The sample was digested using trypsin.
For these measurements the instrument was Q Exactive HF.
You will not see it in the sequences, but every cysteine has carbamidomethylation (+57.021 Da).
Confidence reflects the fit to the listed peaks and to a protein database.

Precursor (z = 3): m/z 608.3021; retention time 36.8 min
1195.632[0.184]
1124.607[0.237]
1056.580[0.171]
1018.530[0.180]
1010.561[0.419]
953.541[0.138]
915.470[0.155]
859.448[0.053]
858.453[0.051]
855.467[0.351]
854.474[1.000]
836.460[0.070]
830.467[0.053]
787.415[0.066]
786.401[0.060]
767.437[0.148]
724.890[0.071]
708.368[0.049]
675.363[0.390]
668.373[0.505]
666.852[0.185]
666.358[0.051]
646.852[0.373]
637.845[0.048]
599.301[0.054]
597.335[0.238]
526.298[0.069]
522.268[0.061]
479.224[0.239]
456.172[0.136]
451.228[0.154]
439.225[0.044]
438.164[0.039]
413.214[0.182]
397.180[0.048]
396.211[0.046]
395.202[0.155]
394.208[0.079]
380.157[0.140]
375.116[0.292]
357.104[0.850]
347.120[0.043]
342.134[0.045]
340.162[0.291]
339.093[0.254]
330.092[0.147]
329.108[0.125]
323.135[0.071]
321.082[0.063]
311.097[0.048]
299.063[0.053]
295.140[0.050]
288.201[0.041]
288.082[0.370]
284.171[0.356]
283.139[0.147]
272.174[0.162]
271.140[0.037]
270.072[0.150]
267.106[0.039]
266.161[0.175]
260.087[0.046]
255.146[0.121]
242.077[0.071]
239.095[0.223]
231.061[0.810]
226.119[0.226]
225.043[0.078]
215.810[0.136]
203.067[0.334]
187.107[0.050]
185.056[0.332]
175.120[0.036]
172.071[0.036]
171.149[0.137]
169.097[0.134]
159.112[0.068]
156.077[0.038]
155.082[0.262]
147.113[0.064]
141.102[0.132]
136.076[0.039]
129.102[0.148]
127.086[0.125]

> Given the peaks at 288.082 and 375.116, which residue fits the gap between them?
The residue matching the gap of 87.034 is serine (S), residue mass 87.032.

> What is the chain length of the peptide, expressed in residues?
Residues: 19.

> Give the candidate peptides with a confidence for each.
1. DDGSVGPANGVSVAAIEHK [0.99]

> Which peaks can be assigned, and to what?
127.086 -> int(GP-CO), 129.102 -> y1-H2O, 141.102 -> int(PA-CO), 147.113 -> y1, 155.082 -> int(GP), 159.112 -> int(SV-CO), 169.097 -> int(PA), 172.071 -> int(NG), 187.107 -> int(SV), 203.067 -> a2, 226.119 -> int(GPA), 231.061 -> b2, 260.087 -> a3, 266.161 -> y2-H2O, 270.072 -> b3-H2O, 271.140 -> int(NGV), 283.139 -> int(PAN), 284.171 -> y2, 288.082 -> b3, 340.162 -> int(GPAN), 347.120 -> a4, 357.104 -> b4-H2O, 375.116 -> b4, 395.202 -> y3-H2O, 413.214 -> y3, 451.228 -> int(AIEH), 456.172 -> b5-H2O, 526.298 -> y4, 597.335 -> y5, 637.845 -> y13-H2O++, 646.852 -> y13++, 666.358 -> y14-H2O++, 666.852 -> y14-NH3++, 668.373 -> y6, 675.363 -> y14++, 724.890 -> y15++, 767.437 -> y7, 836.460 -> y8-H2O, 854.474 -> y8, 953.541 -> y9, 1010.561 -> y10, 1124.607 -> y11, 1195.632 -> y12

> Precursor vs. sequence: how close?
The m/z calculates to 608.3025, so the error is -0.7 ppm.

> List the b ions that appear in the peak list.
b2, b3 and b4.

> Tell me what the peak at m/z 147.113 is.
m/z 147.113 is identified as y1, representing the last residue (K), charge 1+.